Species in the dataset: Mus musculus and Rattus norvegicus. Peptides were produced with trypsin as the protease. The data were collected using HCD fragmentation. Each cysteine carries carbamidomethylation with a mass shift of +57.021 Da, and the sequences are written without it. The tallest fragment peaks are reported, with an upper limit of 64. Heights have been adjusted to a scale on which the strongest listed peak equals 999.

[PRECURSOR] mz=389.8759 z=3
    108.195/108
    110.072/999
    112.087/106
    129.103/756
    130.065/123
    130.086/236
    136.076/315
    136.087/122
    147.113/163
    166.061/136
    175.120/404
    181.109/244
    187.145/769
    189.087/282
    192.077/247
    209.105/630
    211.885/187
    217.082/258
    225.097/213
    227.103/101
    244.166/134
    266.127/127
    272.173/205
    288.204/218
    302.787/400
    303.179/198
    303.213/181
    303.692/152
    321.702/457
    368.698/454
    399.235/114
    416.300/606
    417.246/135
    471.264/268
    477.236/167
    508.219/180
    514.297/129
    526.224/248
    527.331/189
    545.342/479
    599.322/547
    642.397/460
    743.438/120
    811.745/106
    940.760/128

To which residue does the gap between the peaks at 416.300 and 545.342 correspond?
The two peaks differ by 129.042; this matches glutamate (E), residue mass 129.043.

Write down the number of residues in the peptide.
10 amino acid residues.

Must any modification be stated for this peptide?
No, there is none to report.

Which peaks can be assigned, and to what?
y1 +K 147.113, y2 +R 303.213, y3 +I 416.300, y4 +E 545.342, y5 +P 642.397, y5++ 321.702, y6 +T 743.438, b2 +AH 209.105, b5 +SET 526.224, y1-H2O 129.103, y1-NH3 130.086, y4-H2O 527.331, y8-H2O++ 471.264, b5-H2O 508.219, a2 181.109, int SE-CO 189.087, int SE 217.082, int HS 225.097, int PE 227.103, int EIR 399.235, immonium H 110.072, immonium R-NH3 112.087

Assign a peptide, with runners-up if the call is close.
AHSETPEIRK (prob. 0.99)

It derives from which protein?
Misshapen-like kinase 1 (Mink1, Q9JM52, Mus musculus), residues 980 to 989; it is shared, with other genes numbering 2.

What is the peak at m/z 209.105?
The ion observed at m/z 209.105 is b2. It represents the first 2 residues (AH), charge 1+.

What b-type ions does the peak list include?
b2 and b5.

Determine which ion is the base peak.
m/z 110.072 is identified as immonium H, representing the immonium ion of histidine.